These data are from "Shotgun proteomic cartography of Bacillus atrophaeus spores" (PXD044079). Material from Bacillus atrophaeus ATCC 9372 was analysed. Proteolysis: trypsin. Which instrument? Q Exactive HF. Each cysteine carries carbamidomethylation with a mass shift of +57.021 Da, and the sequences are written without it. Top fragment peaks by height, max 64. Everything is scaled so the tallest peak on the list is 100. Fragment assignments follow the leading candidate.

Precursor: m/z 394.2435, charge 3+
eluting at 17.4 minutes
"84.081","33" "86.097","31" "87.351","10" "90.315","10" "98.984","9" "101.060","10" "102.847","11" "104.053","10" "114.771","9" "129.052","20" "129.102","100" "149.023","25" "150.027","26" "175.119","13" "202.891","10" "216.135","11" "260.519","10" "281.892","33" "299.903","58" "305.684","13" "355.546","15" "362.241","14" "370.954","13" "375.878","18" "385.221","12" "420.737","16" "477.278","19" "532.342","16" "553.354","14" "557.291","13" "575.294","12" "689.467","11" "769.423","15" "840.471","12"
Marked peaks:
175.119: y1 +R
553.354: y4 +LHK
769.423: y6 +SE
385.221: y6^2
840.471: y7 +A
420.737: y7^2
477.278: y8^2 +L
305.684: b6-H2O^2
84.081: imm(K-NH3)
86.097: imm(L/I)
Putative peptide: VKLASELHKR
Probability: 0.99
Also possible: none close
Monoisotopic mass: 1179.7088 Da
Explained intensity: 27%
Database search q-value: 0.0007
Protein: UvrABC system protein A (uvrA, A0ABM5M1K5)
Protein positions: 836-845
Precursor neutral mass: 1179.709 Da
Order not shown by the fragments: V1-K2, S5-E6, L7-K9